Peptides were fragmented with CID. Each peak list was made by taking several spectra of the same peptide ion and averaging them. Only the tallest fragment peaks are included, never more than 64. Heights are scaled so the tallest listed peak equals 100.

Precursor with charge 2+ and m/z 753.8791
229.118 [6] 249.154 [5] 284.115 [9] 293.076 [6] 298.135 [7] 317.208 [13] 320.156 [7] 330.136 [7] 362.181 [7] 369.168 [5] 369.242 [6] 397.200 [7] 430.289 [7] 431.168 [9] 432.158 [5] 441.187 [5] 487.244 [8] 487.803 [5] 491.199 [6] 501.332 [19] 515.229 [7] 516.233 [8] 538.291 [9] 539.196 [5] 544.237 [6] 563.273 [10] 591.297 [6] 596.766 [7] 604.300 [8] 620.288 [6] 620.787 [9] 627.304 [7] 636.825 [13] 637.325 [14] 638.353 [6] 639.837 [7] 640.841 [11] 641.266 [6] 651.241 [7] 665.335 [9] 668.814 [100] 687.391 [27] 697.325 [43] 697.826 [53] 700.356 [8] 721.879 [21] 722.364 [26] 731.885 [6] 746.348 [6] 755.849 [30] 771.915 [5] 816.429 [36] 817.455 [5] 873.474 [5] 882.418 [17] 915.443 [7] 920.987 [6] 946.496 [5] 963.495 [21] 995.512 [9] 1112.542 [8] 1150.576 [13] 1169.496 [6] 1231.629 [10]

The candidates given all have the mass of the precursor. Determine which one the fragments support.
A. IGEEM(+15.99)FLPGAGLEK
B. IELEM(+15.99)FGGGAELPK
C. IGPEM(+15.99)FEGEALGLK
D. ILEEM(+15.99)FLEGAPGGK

Choose C, IGPEM(+15.99)FEGEALGLK. b and y ions that find a matching peak: 4 for A, 1 for B, 11 for C and 1 for D.

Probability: 0.99
Peak annotations: 284.115 is int(GPE) | 317.208 is y3 | 397.200 is b4 | 430.289 is y4 | 501.332 is y5 | 516.233 is a5 | 544.237 is b5 | 620.288 is y11^2+ | 620.787 is y11^2+ 13C | 627.304 is b6-CH4SO | 668.814 is y12^2+ | 687.391 is y7 | 697.325 is y13^2+ | 697.826 is y13^2+ 13C | 816.429 is y8 | 963.495 is y9